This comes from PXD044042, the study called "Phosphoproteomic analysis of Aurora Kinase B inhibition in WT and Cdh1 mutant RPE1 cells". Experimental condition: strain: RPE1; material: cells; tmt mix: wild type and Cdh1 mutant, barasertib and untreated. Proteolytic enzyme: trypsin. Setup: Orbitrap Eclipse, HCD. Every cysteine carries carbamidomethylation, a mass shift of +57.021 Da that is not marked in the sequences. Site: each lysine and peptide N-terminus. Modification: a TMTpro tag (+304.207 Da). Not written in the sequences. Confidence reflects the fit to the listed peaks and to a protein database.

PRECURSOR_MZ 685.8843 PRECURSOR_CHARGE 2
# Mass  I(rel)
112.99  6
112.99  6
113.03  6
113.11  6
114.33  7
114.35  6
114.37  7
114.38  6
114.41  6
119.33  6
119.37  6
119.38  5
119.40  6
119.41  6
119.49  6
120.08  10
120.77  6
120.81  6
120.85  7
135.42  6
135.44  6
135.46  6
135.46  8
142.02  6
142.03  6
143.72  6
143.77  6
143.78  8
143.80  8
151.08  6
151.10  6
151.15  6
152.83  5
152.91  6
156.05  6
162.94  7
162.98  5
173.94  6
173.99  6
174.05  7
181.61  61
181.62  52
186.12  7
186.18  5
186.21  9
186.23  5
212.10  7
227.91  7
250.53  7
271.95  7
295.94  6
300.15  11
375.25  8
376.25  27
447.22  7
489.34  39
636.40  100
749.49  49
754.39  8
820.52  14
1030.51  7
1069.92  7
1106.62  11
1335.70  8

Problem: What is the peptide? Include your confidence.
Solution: AIFLADGNVF (0.98)

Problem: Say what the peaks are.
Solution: 636.40 is b3, 749.49 is b4, 489.34 is b2, 376.25 is b1, 820.52 is b5, 1106.62 is b8, 300.15 is int. LAD, 120.08 is imm. F, 447.22 is int. FLAD

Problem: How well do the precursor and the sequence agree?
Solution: The theoretical value, m/z 685.8856, yields a relative error of -1.9 ppm.